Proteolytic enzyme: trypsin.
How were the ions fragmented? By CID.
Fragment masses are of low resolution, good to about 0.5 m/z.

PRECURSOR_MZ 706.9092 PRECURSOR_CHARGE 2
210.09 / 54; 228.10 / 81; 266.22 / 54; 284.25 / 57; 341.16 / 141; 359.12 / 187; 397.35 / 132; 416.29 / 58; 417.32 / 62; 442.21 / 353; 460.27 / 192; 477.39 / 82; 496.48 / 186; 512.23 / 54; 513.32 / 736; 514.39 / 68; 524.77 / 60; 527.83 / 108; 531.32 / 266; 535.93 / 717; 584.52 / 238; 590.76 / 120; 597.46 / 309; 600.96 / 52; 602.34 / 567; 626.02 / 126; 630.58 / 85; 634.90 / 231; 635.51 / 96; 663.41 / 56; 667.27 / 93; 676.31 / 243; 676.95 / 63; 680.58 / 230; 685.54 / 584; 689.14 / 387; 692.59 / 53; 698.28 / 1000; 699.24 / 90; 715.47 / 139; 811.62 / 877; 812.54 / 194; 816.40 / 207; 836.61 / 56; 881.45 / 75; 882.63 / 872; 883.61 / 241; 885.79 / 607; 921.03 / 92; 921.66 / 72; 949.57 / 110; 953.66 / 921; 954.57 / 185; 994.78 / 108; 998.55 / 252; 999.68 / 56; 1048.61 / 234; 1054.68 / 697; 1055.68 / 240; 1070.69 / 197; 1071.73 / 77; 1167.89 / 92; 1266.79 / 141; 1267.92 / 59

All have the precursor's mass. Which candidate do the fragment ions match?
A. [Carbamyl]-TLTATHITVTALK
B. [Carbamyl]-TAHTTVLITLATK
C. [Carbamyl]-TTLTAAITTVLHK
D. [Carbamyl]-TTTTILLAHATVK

Candidate C: [Carbamyl]-TTLTAAITTVLHK. b and y ions that find a matching peak: 8 for A, 3 for B, 22 for C and 5 for D.

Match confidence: 0.90
Matched peaks: b2-18 (228.10), y2-18 (266.22), y2 (284.25), b3-18 (341.16), b3 (359.12), y3 (397.35), b4-18 or y8^2 (442.21), b4 (460.27), y9^2 (477.39), y4 (496.48), b5-18 (513.32), b5-18 isotope (514.39), y10^2 (527.83), b5 (531.32), y11^2 (584.52), y5 (597.46), b6 (602.34), y12-18^2 (626.02), y12^2 (634.90), parent-18^2 (698.28), b7 (715.47), y7 (811.62), y7 isotope (812.54), b8 (816.40), y8 (882.63), y8 isotope (883.61), y9 (953.66), y9 isotope (954.57), b10-18 (998.55), b10-18 isotope (999.68), y10 (1054.68), y10 isotope (1055.68), y11 (1167.89), b12 (1266.79), b12 isotope (1267.92)